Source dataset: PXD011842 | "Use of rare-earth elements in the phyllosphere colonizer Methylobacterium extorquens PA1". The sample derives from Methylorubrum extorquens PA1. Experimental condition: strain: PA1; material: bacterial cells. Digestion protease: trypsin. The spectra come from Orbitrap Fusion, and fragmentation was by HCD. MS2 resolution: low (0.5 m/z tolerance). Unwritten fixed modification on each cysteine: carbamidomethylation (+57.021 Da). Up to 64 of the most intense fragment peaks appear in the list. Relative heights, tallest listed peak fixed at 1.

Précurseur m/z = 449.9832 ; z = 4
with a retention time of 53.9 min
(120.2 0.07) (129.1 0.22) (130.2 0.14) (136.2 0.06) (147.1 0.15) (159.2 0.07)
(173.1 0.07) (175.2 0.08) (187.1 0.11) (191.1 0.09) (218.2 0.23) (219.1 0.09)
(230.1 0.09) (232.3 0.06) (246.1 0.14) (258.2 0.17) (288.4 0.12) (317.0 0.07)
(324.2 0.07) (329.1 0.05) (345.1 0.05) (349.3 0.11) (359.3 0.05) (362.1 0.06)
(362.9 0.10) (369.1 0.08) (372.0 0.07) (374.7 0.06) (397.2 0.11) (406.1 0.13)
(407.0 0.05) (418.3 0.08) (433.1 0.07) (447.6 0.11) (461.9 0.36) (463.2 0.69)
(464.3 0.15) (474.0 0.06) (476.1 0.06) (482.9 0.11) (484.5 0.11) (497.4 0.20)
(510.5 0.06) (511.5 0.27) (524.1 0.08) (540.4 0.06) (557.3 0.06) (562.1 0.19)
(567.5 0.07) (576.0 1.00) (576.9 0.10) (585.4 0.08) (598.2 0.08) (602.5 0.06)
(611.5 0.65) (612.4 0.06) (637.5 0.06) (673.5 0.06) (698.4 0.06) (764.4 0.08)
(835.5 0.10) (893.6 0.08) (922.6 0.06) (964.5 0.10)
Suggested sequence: AWEHIREVEALGGMAK
Est. probability: 99%
PTMs: none | Formula: C79H125N23O23S | Calculated mass: 1795.9039 Da | Backbone bonds with an ion: 12 of 15 | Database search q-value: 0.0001
Peak labels:
* 576.0 = b9++
* 463.2 = y5
* 611.5 = b10++
* 461.9 = b7++
* 511.5 = b8++
* 218.2 = y2
* 129.1 = y1-H2O
* 258.2 = b2
* 464.3 = y5 13C
* 147.1 = y1
* 406.1 = y4
* 349.3 = y3
* 397.2 = b6++
* 230.1 = a2
* 175.2 = y3++
* 369.1 = b3-H2O
* 524.1 = b4
* 159.2 = W immonium
* 324.2 = y7++
* 922.6 = b7
* 637.5 = y12++
* 232.3 = y5++